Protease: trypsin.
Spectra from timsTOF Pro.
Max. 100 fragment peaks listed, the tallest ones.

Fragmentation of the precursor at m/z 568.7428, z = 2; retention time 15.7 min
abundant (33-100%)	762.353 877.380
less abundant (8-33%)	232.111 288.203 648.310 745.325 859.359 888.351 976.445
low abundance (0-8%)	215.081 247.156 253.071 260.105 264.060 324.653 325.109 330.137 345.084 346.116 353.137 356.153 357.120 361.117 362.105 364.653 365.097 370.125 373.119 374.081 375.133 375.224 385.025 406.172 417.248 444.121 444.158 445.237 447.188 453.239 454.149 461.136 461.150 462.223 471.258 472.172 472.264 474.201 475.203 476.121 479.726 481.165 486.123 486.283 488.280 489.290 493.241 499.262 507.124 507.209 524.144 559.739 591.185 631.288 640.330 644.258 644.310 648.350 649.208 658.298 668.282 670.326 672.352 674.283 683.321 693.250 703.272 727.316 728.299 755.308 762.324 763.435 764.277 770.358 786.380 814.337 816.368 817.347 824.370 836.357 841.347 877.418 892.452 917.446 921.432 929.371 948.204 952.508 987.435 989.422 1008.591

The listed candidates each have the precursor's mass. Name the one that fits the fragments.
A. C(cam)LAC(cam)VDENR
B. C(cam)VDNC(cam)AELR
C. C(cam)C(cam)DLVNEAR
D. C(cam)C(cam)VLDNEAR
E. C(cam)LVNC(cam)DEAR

The answer is C(cam)VDNC(cam)AELR, option B. Matched b and y ions stand at 1 for A, 10 for B, 1 for C, 1 for D and 1 for E.

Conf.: 0.99
Annotated peaks:
  288.203 y2 +LR
  417.248 y3 +E
  488.280 y4 +A
  648.310 y5 +C(cam)
  762.353 y6 +N
  877.380 y7 +D
  976.445 y8 +V
  260.105 b2 +C(cam)V
  375.133 b3 +D
  649.208 b5 +NC(cam)
  471.258 y4-NH3
  631.288 y5-NH3
  745.325 y6-NH3
  859.359 y7-H2O
  479.726 y8-H2O++
  357.120 b3-H2O
  232.111 a2
  559.739 p-H2O++
  346.116 internal NC(cam)A
  361.117 internal C(cam)AE
  474.201 internal C(cam)AEL